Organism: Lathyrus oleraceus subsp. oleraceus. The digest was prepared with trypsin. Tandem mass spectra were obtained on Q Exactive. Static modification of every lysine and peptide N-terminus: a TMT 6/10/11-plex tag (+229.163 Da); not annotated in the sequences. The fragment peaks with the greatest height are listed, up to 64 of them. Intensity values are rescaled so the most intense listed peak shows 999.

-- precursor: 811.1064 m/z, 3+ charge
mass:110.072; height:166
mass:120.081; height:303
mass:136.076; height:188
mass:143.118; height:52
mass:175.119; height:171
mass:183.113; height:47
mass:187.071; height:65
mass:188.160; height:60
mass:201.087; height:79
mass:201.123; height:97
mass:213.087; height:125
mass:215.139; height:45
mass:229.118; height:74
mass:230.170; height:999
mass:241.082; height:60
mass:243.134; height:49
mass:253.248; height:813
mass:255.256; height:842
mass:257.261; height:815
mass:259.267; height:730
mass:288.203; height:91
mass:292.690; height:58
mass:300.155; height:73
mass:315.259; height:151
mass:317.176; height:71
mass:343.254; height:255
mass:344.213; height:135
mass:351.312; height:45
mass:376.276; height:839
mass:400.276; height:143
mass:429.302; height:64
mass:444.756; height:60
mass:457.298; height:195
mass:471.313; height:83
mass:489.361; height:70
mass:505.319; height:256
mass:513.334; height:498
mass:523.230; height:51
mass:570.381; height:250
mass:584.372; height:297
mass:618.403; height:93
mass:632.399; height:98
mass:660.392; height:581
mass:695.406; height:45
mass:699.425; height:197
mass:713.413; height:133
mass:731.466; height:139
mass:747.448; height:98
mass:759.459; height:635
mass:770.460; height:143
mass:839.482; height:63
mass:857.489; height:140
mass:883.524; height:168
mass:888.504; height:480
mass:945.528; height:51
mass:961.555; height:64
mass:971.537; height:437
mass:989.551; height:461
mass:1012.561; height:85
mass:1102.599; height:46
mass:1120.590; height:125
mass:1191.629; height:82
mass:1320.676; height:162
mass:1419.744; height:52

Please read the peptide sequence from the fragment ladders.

The 3+ precursor at m/z 811.1064 corresponds to a neutral mass of 2430.297 Da.

y ladder from the C-terminus, baseline water + proton = 19.018:
y1 376.276: +357.258 = K(+229.16)
y2 513.334: +137.058 = H
y3 584.372: +71.038 = A
y4 713.413: +129.041 = E
y6 883.524: +170.111 = a gap that may be A + V, or G + L/I (this step gives no order)
y7 1012.561: +129.037 = E
Mass difference, last y ion to MH+: 1418.74 = residues not identified by this step

b ladder as read from the N-terminus, with a proton (1.007) as the base:
b1 343.254: +342.247 = L/I with the terminal +229.16
b2 400.276: +57.022 = G
b4 660.392: +260.116 = a gap that may be L/I + M(+15.99), or P + Y (this step gives no order)
b5 759.459: +99.067 = V
b6 888.504: +129.045 = E
b7 989.551: +101.047 = T
b8 1120.590: +131.039 = M
b9 1191.629: +71.039 = A
b10 1320.676: +129.047 = E
b11 1419.744: +99.068 = V

Sequence with mass gaps: LG{260.116}VETMAEVE{170.111}EAHK. Any L could be I.

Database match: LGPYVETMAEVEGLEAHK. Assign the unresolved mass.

260.116 Da is PY, whose residues add up to 260.116.
170.111 Da is GL, whose residues add up to 170.106.
Peptide mass: 2430.287 Da (calculated).

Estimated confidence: very high, 99%
Fragment annotation:
y1: 376.276
y2: 513.334
y3: 584.372
y3(2+): 292.690
y4: 713.413
y6: 883.524
y7: 1012.561
b1: 343.254
b2: 400.276
b4: 660.392
b5: 759.459
b6: 888.504
b7: 989.551
b8: 1120.590
b9: 1191.629
b10: 1320.676
b11: 1419.744
y4-H2O: 695.406
b7-H2O: 971.537
a1: 315.259
a4: 632.399
a5: 731.466
a7: 961.555
internal-EG: 187.071
internal-AE: 201.087
internal-VE-CO: 201.123
internal-LE-CO: 215.139
internal-VE: 229.118
internal-LE: 243.134
internal-AEV: 300.155
immonium H: 110.072
immonium Y: 136.076
whole tag: 230.170